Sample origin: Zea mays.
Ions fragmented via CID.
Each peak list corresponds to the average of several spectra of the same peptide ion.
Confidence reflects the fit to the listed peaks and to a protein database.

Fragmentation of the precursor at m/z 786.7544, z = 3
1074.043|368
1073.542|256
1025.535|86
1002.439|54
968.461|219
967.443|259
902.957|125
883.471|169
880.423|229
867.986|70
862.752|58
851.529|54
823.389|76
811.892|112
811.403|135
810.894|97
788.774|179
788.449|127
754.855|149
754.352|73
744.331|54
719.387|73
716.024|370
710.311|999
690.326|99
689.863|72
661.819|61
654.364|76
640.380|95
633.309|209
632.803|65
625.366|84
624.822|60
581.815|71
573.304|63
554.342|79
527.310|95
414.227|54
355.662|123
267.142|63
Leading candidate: VIPIMAIIQDPSLSGIPDGHER
Reliability: 99%
PTMs: none
Elemental formula: C104H172N28O32S
Monoisotopic mass: 2357.2413 Da
Share of listed intensity explained: 66%
Order not fixed by the main ion series: V1-I2, P3-I4, P11-L13, P17-R22
Explained peaks:
710.311 → y_6
716.024 → y_20+++
1074.043 → y_20++ iso1
967.443 → y_9
1073.542 → y_20++
880.423 → y_8
968.461 → y_18++
811.403 → y_15++ iso1
902.957 → y_17++
355.662 → y_6++
811.892 → y_15++ iso2
690.326 → y_13++
810.894 → y_15++
625.366 → b_6
554.342 → b_5
823.389 → y_7
754.352 → y_14++
632.803 → y_12++
851.529 → b_8